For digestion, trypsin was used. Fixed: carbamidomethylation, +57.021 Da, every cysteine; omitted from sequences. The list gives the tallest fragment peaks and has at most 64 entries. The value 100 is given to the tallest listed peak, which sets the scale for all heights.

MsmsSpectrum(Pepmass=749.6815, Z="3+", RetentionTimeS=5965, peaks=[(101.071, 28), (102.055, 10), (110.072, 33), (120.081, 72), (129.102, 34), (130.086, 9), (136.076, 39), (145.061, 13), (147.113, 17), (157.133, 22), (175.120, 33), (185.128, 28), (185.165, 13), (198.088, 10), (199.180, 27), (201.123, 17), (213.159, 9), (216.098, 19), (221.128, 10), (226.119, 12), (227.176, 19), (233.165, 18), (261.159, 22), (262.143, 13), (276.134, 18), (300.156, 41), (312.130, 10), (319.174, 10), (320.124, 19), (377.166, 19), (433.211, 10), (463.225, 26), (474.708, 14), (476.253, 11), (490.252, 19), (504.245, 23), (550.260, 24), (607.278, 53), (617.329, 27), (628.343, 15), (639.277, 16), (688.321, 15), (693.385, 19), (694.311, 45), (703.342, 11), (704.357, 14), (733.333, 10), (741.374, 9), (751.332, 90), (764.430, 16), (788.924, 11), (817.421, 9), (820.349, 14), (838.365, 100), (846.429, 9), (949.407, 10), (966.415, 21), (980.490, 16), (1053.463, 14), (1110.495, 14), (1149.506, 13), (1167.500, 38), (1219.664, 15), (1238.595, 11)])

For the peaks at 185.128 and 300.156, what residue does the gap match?
They sit 115.028 apart, and that matches aspartate (D) (residue mass 115.027).

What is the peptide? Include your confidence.
1. LADFGLSTFQGGSQSGSGSGSGSR, high, 99%

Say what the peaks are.
- imm. Q, 101.07
- imm. F, 120.08
- int GS, 145.06
- a2+, 157.13
- y1+, 175.12
- b2+, 185.13
- int SQ-H2O, 198.09
- int LS, 201.12
- int SQ, 216.10
- int FQ, 276.13
- b3+, 300.16
- y3+, 319.17
- int DFG, 320.12
- int DFGL, 433.21
- y5+, 463.23
- y11-H2O++, 474.71
- a5+, 476.25
- b5+, 504.25
- y6+, 550.26
- y7+, 607.28
- b6+, 617.33
- y15-H2O++, 639.28
- y8+, 694.31
- b7+, 704.36
- y9+, 751.33
- y10-H2O+, 820.35
- y10+, 838.37
- y11+, 966.42
- y12+, 1053.46
- y14+, 1167.50